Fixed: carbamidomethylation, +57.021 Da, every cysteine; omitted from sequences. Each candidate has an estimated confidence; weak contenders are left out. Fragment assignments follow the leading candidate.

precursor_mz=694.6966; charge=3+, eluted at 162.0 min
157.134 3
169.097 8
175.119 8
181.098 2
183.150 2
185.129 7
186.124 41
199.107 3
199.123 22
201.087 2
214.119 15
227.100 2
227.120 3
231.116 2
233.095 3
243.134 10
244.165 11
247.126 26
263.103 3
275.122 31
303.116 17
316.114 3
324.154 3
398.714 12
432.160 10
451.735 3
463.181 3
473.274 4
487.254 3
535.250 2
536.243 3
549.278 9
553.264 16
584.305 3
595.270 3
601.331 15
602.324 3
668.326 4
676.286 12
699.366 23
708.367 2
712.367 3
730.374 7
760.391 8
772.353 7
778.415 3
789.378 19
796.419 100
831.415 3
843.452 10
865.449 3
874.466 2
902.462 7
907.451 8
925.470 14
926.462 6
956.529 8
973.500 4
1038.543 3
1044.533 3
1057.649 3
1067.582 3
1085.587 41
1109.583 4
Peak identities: 244.165 (y2) | 473.274 (y4) | 699.366 (y6) | 796.419 (y7) | 398.714 (y7^2+) | 925.470 (y8) | 1038.543 (y9) | 1109.583 (y10) | 214.119 (b2) | 676.286 (b6) | 789.378 (b7) | 902.462 (b8) | 973.500 (b9) | 1044.533 (b10) | 584.305 (y5-H2O) | 778.415 (y7-H2O) | 907.451 (y8-H2O) | 772.353 (b7-NH3) | 186.124 (a2) | 874.466 (a8) | 157.134 (int(AI-CO)) | 185.129 (int(AI)) | 199.107 (int(EP-CO)) | 201.087 (int(EA)) | 227.100 (int(EP)) | 243.134 (int(LE)) | 263.103 (int(FD)) | 316.114 (int(DEA)) | 324.154 (int(EPP)) | 463.181 (int(FDEA)) | 553.264 (int(PPETQ))
Call: NVFDEAILAALEPPETQPK - near certain, 99%
Elemental formula: C94H148N22O31; Error: -0.1 ppm; Intensity explained: 56%; Residues whose order the peaks leave open: N1-V2, F3-A6, P14-E15, T16-Q17, P18-K19

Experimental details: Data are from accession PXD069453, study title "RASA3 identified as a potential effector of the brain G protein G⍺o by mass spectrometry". organism=Mus musculus. Sample conditions: material: whole brain lysate immunoprecipitate; treatment: anti-Gαo IP, GDP; dose: 100 µM nucleotide; extract: gel plug in-gel tryptic digest. Digested with trypsin. Acquired on Q Exactive Plus.